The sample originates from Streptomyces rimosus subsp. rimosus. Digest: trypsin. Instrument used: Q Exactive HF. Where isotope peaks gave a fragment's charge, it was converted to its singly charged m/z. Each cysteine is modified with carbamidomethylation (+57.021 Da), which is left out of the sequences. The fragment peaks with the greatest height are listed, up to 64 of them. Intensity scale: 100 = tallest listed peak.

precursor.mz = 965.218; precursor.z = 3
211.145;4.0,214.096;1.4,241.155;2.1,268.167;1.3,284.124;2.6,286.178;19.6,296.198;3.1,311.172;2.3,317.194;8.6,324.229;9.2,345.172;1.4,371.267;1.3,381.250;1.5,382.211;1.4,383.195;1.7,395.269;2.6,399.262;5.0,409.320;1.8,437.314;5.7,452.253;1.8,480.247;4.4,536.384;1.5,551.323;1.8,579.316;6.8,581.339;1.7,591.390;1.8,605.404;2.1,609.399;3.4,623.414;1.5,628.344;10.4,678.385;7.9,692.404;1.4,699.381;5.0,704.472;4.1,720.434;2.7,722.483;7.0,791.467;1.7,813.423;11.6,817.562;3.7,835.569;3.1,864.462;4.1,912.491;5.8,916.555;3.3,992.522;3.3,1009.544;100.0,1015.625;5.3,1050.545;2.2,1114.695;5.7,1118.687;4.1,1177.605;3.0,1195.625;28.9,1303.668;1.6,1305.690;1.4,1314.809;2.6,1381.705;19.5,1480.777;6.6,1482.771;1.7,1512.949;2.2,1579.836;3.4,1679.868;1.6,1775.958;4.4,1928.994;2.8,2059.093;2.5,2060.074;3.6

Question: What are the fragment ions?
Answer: 317.194 y3 | 628.344 y6 | 699.381 y7 | 813.423 y8 | 912.491 y9 | 1009.544 y10 | 1195.625 y11 | 1381.705 y12 | 1480.777 y13 | 1579.836 y14 | 1775.958 y16 | 2059.093 y19 | 286.178 b3 | 399.262 b4 | 609.399 b6 | 722.483 b7 | 835.569 b8 | 1118.687 b11 | 1314.809 b13 | 1512.949 b15 | 992.522 y10-NH3 | 1177.605 y11-H2O | 268.167 b3-H2O | 381.250 b4-H2O | 591.390 b6-H2O | 704.472 b7-H2O | 817.562 b8-H2O | 371.267 a4 | 211.145 internal LP | 284.124 internal PDA | 296.198 internal PVV | 311.172 internal PVN | 324.229 internal LPL | 382.211 internal PVNA | 383.195 internal DAPV | 395.269 internal PVVV | 437.314 internal LPLL | 480.247 internal PDAPV | 579.316 internal PDAPVV

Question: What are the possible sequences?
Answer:
#1 SVVLPLLLPDAPVVVWWPVNAPVDAAR (99%)

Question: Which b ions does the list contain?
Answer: b3, b4, b6, b7, b8, b11, b13 and b15.

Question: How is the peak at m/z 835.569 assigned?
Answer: The m/z 835.569 peak is b8, meaning the first 8 residues (SVVLPLLL), charge 1+.